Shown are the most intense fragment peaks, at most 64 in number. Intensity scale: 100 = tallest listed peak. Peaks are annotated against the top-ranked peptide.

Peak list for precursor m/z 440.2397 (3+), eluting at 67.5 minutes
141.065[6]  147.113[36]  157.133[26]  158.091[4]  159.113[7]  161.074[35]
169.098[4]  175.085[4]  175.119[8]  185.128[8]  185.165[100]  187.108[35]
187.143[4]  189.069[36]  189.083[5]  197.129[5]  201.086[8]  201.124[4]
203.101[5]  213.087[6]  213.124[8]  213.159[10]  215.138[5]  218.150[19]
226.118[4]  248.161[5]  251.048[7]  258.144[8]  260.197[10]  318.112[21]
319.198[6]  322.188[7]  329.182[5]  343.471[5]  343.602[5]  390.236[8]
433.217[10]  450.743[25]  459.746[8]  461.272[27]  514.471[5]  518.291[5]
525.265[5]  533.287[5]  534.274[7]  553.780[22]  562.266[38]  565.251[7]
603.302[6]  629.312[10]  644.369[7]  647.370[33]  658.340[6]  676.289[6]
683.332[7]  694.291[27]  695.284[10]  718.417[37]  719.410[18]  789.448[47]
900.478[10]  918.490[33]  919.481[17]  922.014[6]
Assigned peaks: 147.113: y1, 218.150: y2, 319.198: y3, 390.236: y4, 461.272: y5, 647.370: y6, 718.417: y7, 789.448: y8, 918.490: y9, 459.746: y9²⁺, 525.265: y10²⁺, 553.780: y11²⁺, 213.159: b2, 201.124: y2-NH3, 187.108: y4-NH3²⁺, 900.478: y9-H2O, 450.743: y9-H2O²⁺, 185.165: a2, 161.074: internal GM-CO, 189.069: internal GM, 201.086: internal EA, 258.144: internal AK[+58.0055], 318.112: internal GME, 329.182: internal AAK[+58.0055]
Proposed sequence: LVGMEAAK[+58.0055]AATAK
Conf.: 75%
Also possible: none close
Measured neutral mass: 1317.697 Da

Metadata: Conditions of this sample: organism: Bdellovibrio bacteriovorus; material: cells; extract: whole cell extract; method: Q Exactive, HCD, 120 min gradient. The proteins were cleaved with trypsin. The experiment used HCD for fragmentation.